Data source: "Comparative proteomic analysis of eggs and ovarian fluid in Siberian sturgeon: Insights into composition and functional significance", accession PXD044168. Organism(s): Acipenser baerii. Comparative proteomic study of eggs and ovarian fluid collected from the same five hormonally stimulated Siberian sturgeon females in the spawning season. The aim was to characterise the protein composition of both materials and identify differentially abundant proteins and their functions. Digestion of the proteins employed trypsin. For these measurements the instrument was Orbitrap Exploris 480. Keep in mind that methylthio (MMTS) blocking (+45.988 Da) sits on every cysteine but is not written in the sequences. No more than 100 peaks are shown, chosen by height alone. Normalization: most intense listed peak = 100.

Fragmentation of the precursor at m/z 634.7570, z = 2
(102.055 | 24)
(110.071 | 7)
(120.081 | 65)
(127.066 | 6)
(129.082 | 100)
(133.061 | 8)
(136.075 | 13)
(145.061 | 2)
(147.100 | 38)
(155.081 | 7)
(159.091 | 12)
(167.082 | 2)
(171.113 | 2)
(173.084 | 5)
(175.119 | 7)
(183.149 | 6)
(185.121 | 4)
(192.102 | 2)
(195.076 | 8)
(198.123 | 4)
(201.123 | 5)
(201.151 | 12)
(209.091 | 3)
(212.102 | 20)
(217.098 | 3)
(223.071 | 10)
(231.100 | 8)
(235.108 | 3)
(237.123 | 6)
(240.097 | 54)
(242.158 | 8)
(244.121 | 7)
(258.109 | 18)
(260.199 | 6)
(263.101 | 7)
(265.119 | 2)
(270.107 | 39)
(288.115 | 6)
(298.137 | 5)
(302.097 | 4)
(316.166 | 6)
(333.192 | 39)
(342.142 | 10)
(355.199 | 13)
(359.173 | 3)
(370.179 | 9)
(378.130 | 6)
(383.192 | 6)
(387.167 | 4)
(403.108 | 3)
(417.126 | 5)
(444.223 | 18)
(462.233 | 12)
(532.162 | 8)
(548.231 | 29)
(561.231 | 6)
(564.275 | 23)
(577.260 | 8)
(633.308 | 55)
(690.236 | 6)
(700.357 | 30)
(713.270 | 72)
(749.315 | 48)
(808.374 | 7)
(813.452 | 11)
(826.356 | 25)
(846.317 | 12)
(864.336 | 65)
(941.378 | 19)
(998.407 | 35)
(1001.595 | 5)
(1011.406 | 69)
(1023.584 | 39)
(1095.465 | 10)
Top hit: EQFDDGDEWK
Certainty: 0.99
Mods: none
Formula: C55H73N13O22
Calculated monoisotopic mass: 1267.4993 Da
Error: +0.1 ppm
Cleavages seen: 6 of 9
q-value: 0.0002
Labelled peaks: 333.192 = y2+ | 462.233 = y3+ | 577.260 = y4+ | 749.315 = y6+ | 864.336 = y7+ | 1011.406 = y8+ | 258.109 = b2+ | 316.166 = y2-NH3+ | 444.223 = y3-H2O+ | 846.317 = y7-H2O+ | 561.231 = y9-H2O++ | 240.097 = b2-H2O+ | 387.167 = b3-H2O+ | 102.055 = a1+ | 302.097 = int GDE | 378.130 = int FDD | 403.108 = int DDGD | 417.126 = int DGDE | 120.081 = imm F | 159.091 = imm W